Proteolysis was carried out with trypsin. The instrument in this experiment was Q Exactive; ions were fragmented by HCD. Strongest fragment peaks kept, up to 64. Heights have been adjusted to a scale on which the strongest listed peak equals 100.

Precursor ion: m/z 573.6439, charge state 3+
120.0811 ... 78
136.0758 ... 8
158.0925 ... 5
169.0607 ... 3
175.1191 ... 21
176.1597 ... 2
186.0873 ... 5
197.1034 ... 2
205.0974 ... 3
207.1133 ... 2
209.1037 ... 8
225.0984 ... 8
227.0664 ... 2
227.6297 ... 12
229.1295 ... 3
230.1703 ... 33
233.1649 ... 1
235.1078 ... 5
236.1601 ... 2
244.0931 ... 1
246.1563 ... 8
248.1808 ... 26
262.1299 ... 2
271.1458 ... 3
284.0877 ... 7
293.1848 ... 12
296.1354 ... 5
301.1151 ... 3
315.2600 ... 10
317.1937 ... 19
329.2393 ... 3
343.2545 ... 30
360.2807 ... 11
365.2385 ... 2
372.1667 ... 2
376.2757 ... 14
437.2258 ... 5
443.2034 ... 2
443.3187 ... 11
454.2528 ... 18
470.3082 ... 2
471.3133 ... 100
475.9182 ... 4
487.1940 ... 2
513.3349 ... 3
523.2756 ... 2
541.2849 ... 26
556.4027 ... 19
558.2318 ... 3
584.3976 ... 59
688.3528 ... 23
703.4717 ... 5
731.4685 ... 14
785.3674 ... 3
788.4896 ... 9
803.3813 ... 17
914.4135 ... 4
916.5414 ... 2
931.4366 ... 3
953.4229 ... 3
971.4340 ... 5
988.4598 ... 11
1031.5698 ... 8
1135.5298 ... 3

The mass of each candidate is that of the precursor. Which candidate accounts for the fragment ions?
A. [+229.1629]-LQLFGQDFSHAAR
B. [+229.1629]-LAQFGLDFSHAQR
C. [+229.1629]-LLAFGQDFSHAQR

A = [+229.1629]-LQLFGQDFSHAAR. Matched b and y ion counts: 19 for A, 2 for B and 4 for C.

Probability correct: 0.99
Labelled peaks:
m/z 120.08: Imm-F
m/z 158.09: y1-NH3
m/z 175.12: y1
m/z 186.09: GQ internal
m/z 197.10: SH-CO internal
m/z 205.10: FG internal
m/z 207.11: FS-CO internal
m/z 209.10: HA internal
m/z 225.10: SH internal
m/z 227.63: y4++
m/z 229.13: y2-NH3
m/z 230.17: tag ion
m/z 235.11: FS internal
m/z 244.09: QD internal
m/z 246.16: y2
m/z 271.15: y5++
m/z 296.14: SHA internal
m/z 301.12: GQD internal
m/z 315.26: a1
m/z 317.19: y3
m/z 343.25: b1
m/z 372.17: FSH internal
m/z 437.23: y4-NH3
m/z 443.20: FSHA internal
m/z 443.32: a2
m/z 454.25: y4
m/z 471.31: b2
m/z 487.19: DFSH internal
m/z 523.28: y5-H2O
m/z 541.28: y5
m/z 556.40: a3
m/z 584.40: b3
m/z 688.35: y6
m/z 703.47: a4
m/z 731.47: b4
m/z 785.37: y7-H2O
m/z 788.49: b5
m/z 803.38: y7
m/z 914.41: y8-NH3
m/z 916.54: b6
m/z 931.44: y8
m/z 971.43: y9-NH3
m/z 988.46: y9
m/z 1031.57: b7
m/z 1135.53: y10